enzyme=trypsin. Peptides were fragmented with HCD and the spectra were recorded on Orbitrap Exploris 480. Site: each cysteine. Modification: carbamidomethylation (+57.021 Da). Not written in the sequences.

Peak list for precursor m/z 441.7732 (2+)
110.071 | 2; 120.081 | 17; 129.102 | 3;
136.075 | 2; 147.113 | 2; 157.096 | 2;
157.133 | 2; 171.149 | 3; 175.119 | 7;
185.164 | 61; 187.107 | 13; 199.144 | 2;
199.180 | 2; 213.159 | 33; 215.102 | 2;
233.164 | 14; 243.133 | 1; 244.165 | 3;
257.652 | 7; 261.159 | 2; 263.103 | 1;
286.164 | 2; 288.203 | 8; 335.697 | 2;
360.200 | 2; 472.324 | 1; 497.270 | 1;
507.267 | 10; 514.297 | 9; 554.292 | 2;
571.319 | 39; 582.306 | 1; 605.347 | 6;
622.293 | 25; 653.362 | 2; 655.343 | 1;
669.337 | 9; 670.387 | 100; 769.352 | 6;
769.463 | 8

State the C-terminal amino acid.
Arginine, i.e. R.

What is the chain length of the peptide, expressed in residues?
It has 8 residues.

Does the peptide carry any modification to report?
None.

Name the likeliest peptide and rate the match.
IVVGPELR [confident]

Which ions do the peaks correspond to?
175.119  y1
288.203  y2
514.297  y4
257.652  y4^2
571.319  y5
286.164  y5^2
670.387  y6
335.697  y6^2
769.463  y7
213.159  b2
497.270  y4-17
554.292  y5-17
653.362  y6-17
185.164  a2
129.102  internal VG-28
157.096  internal VG
171.149  internal VV-28
199.144  internal VV
243.133  internal EL

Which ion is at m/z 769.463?
The signal at m/z 769.463 is annotated y7: the last 7 residues (VVGPELR), charge 1+.

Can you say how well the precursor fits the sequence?
Taking 441.7740 as the calculated m/z, the error equals -1.8 ppm.

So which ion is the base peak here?
m/z 670.387 is assigned as y6, that is, the last 6 residues (VGPELR), charge 1+.